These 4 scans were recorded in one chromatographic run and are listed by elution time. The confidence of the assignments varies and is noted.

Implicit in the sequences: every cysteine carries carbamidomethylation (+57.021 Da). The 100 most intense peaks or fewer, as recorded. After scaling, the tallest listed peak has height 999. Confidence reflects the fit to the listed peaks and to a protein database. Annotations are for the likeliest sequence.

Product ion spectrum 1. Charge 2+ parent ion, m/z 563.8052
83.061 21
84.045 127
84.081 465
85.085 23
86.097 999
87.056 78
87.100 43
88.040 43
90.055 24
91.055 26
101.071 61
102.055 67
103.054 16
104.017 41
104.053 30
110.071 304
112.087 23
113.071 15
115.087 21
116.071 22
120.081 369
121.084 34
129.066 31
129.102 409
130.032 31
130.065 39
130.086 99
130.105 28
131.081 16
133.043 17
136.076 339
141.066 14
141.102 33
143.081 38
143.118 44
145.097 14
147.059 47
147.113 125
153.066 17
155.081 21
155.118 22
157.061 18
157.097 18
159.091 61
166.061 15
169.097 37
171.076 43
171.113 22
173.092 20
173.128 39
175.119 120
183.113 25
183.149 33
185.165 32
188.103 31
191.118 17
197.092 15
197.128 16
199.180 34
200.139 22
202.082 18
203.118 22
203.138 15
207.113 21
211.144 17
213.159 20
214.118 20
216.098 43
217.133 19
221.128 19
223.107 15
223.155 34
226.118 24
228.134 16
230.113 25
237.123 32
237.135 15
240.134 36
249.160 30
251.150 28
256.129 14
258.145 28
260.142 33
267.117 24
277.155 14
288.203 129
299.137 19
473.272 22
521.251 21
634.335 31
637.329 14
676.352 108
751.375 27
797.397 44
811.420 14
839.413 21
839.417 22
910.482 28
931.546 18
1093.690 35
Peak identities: -
Interpretation: unassigned

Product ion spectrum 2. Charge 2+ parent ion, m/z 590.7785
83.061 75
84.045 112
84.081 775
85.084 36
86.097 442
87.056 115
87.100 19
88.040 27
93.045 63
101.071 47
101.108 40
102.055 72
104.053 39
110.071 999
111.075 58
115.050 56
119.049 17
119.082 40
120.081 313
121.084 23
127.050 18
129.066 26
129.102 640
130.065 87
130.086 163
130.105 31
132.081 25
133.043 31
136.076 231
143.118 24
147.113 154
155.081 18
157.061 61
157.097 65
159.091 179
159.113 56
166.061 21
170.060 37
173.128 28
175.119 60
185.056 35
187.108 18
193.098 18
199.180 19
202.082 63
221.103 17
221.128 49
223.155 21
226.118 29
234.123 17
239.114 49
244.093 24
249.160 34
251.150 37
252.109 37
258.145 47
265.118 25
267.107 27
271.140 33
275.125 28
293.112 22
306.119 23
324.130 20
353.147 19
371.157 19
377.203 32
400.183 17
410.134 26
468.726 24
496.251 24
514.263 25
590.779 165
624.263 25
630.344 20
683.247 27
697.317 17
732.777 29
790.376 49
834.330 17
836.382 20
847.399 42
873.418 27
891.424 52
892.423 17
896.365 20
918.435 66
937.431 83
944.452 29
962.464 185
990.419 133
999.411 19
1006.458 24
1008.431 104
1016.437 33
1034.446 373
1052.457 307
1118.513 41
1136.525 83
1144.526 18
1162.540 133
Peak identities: -
Interpretation: none found

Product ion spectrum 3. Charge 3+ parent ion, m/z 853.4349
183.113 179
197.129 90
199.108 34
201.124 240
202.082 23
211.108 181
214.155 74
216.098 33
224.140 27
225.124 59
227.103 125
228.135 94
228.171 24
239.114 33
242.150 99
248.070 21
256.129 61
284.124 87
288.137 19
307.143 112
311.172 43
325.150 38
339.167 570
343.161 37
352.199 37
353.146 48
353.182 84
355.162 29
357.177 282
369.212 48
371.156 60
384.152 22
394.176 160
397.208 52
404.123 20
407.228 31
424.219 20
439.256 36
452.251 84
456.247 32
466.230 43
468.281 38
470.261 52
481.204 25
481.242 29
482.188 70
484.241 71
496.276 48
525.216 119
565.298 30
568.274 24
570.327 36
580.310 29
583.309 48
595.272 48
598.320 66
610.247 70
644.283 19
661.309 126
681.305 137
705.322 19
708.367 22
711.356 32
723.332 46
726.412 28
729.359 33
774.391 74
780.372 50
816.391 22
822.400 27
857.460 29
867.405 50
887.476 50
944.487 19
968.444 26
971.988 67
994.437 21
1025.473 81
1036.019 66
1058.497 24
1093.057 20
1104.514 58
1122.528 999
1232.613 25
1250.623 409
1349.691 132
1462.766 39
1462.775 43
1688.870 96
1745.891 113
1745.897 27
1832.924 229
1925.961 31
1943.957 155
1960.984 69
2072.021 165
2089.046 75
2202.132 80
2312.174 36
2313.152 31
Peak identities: -
Interpretation: not identified

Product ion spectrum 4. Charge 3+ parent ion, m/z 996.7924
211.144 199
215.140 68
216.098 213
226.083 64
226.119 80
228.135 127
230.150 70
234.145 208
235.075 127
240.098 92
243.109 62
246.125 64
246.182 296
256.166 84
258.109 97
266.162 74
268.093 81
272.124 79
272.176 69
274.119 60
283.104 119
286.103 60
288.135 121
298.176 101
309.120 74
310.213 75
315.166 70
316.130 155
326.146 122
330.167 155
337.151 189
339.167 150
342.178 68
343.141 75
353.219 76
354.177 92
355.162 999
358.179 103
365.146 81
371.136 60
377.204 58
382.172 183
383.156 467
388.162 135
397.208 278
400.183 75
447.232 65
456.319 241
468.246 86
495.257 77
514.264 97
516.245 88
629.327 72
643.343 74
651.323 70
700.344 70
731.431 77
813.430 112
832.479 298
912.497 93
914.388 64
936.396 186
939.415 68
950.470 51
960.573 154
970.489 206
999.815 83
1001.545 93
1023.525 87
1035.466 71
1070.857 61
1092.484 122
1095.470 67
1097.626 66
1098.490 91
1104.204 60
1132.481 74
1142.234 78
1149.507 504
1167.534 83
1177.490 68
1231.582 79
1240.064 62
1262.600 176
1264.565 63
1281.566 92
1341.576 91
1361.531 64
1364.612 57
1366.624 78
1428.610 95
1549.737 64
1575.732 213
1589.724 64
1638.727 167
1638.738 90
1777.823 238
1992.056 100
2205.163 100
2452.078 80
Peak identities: -
Interpretation: no reliable match

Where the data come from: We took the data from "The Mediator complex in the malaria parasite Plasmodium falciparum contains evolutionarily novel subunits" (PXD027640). The sample comes from Plasmodium falciparum 3D7. The study asks whether Plasmodium falciparum has a Mediator complex. It identifies interaction partners of the conserved Mediator subunit PfMed31 by co-immunoprecipitation of HA-tagged PfMed31 from parasites, followed by mass spectrometry. Only one pull-down run is deposited. Experimental condition: strain: 3D7; genotype: PfMed31 HA-tagged; treatment: bait: PfMed31-HA. The digestion used trypsin. The instrument was Q Exactive.